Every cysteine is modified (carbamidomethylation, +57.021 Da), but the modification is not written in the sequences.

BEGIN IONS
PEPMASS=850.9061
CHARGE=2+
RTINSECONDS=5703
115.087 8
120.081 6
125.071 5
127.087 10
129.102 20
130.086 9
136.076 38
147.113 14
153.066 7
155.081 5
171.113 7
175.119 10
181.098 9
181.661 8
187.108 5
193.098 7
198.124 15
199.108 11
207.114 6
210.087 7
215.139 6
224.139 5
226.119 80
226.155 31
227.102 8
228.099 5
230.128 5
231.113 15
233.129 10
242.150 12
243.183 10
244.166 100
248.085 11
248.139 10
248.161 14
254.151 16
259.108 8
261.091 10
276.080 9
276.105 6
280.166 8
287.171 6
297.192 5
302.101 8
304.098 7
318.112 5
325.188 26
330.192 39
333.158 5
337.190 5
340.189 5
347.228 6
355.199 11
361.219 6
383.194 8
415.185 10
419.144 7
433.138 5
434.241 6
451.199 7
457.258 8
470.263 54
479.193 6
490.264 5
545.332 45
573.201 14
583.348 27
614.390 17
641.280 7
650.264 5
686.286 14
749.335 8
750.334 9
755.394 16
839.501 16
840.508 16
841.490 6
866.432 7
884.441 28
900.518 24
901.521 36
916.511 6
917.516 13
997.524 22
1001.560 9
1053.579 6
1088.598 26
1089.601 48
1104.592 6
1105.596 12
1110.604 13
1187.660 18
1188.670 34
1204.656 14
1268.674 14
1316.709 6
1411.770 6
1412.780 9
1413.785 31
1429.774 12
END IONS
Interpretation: N(deam)GMEGTLIEGDLPEPK [0.98]
Mods: deamidation on N1
Monoisotopic mass: 1699.7975 Da
Precursor mass error: +0.1 ppm
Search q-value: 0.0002
Measured neutral mass: 1699.798 Da
Order taken from the database: N1-M3, G5-T6, G10-D11, P13-E14
Marked peaks:
y1+ 147.113
y2+ 244.166
y4+ 470.263
y5+ 583.348
y7+ 755.394
y8+ 884.441
y9+ 997.524
y10+ 1110.604
y12+ 1268.674
b3+ 304.098
b4+ 433.138
y1-H2O+ 129.102
y1-NH3+ 130.086
y2-H2O+ 226.155
y3-H2O+ 355.199
y8-H2O+ 866.432
y9-H2O++ 490.264
b6-H2O+ 573.201
b7-H2O+ 686.286
a3+ 276.105
internal EGD 302.101
internal GME 318.112
internal LPE 340.189
internal GDLP 383.194
internal IEGD 415.185

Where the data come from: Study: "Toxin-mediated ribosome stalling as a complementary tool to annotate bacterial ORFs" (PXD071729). The specimen is from Mycobacterium tuberculosis H37Rv. Protease: trypsin. Data acquired on Orbitrap Eclipse.